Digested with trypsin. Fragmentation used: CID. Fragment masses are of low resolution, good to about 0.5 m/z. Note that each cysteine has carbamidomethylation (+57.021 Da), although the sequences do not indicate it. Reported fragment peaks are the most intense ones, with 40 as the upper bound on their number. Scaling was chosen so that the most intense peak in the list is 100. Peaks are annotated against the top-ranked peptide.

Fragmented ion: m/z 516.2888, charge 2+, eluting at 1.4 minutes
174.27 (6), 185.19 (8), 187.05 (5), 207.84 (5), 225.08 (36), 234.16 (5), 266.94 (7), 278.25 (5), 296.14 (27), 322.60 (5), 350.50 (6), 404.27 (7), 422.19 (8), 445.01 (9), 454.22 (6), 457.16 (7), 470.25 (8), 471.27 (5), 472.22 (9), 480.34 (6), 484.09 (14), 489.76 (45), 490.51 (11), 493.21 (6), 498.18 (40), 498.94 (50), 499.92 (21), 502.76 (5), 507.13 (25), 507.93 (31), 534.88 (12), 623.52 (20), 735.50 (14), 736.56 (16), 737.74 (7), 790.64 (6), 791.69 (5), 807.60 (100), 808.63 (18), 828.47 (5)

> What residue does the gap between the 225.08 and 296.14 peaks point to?
The interval measures 71.06 and matches alanine (A), residue mass 71.04.

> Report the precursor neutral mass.
1030.563 Da, which is the difference m/z − 1.00728 multiplied by 2.

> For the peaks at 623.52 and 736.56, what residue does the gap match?
The interval measures 113.04 and matches leucine or isoleucine (L/I), residue mass 113.08.

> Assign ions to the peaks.
y1 +R[Label:13C(6)15N(4)] 185.19, y3 +TK[Label:13C(6)15N(2)] 422.19, y5 +NS 623.52, y6 +L 736.56, y7 +A 807.60, b2 +SH 225.08, b3 +A 296.14, y7-NH3 790.64, b3-H2O 278.25, prec-H2O++ 507.13, y6 isotope 737.74, y7 isotope 808.63

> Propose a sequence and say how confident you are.
1) SHALNSTK[Label:13C(6)15N(2)]R[Label:13C(6)15N(4)] - 99%

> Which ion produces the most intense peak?
m/z 807.60 corresponds to y7, i.e. the last 7 residues (ALNSTKR), charge 1+.